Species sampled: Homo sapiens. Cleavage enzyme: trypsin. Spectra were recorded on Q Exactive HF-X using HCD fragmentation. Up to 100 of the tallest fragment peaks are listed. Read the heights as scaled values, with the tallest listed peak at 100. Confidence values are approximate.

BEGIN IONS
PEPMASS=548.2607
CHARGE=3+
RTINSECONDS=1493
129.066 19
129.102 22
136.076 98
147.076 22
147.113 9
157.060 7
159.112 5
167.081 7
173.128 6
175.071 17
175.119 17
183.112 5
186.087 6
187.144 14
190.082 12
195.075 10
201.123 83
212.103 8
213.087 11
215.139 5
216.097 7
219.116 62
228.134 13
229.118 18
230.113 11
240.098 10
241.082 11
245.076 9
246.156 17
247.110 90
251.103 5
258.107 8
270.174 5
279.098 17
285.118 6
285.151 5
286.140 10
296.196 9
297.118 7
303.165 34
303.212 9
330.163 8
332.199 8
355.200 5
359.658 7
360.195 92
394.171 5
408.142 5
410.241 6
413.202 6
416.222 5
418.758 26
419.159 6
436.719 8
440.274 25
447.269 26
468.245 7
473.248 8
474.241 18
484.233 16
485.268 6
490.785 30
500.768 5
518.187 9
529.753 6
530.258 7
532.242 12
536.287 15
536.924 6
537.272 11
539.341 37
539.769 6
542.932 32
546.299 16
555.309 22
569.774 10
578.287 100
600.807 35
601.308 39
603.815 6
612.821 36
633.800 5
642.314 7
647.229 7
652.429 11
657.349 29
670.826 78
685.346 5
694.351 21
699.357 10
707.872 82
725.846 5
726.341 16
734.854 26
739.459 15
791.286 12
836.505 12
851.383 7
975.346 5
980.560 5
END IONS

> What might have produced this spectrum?
SSQGQPWRDQGPGSR
Assignment confidence: near certain

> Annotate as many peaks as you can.
175.119 → y(1)
416.222 → y(4)
473.248 → y(5)
601.308 → y(6)
436.719 → y(8)^2
529.753 → y(9)^2
578.287 → y(10)^2
642.314 → y(11)^2
670.826 → y(12)^2
734.854 → y(13)^2
175.071 → b(2)
569.774 → y(10)-NH3^2
633.800 → y(11)-NH3^2
725.846 → y(13)-H2O^2
726.341 → y(13)-NH3^2
157.060 → b(2)-H2O
285.118 → b(3)-H2O
147.076 → a(2)
212.103 → GPG internal
530.258 → y(9)^2 M+1
Likely also present: QEYDESGPSIVHRK (3+), giving y(1) 147.113, b(2) 258.107, y(2) 303.212, y(3) 440.274, y(4) 539.341, y(5) 652.429, y(6) 739.459, y(7) 836.505, y(9) 980.560